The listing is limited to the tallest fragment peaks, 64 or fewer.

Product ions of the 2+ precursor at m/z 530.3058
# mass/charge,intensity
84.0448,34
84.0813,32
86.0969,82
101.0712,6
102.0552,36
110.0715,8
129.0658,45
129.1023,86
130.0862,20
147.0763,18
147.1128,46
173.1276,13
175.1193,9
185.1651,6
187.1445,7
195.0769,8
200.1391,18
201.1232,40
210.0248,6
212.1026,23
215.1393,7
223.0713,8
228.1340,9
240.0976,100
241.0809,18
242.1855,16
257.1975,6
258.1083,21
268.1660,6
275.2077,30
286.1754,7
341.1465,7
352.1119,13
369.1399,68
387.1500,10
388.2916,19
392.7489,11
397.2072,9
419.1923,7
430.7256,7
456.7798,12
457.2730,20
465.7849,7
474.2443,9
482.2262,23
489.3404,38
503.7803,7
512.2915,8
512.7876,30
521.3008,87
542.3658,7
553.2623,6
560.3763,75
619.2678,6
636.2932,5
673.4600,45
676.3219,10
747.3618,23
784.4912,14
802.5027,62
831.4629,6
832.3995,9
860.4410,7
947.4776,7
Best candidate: EQELATLKK
Est. probability: 99%
Mods: none | Intensity explained: 74% | Bonds covered: 8 of 8 | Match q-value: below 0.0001 | Observed mass: 1058.597 Da | Residues the ladder does not order: none
Interpreted peaks:
147.1128 → y1 +K
275.2077 → y2 +K
388.2916 → y3 +L
489.3404 → y4 +T
560.3763 → y5 +A
673.4600 → y6 +L
802.5027 → y7 +E
465.7849 → y8++ +Q
258.1083 → b2 +EQ
387.1500 → b3 +E
129.1023 → y1-H2O
130.0862 → y1-NH3
257.1975 → y2-H2O
542.3658 → y5-H2O
784.4912 → y7-H2O
392.7489 → y7-H2O++
456.7798 → y8-H2O++
457.2730 → y8-NH3++
240.0976 → b2-H2O
241.0809 → b2-NH3
369.1399 → b3-H2O
482.2262 → b4-H2O
553.2623 → b5-H2O
102.0552 → a1
521.3008 → parent-H2O++
187.1445 → TL-CO internal
215.1393 → TL internal
242.1855 → LK internal
268.1660 → LAT-H2O internal
286.1754 → LAT internal
84.0448 → imm. E-H2O
84.0813 → imm. K-NH3
86.0969 → imm. L/I
101.0712 → imm. Q

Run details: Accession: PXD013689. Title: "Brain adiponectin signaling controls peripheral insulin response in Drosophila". Derived from Drosophila melanogaster. Sample conditions: material: whole larvae lysate; extract: anti-Myc immunoprecipitation. Digestion protease: trypsin. Recorded on Q Exactive.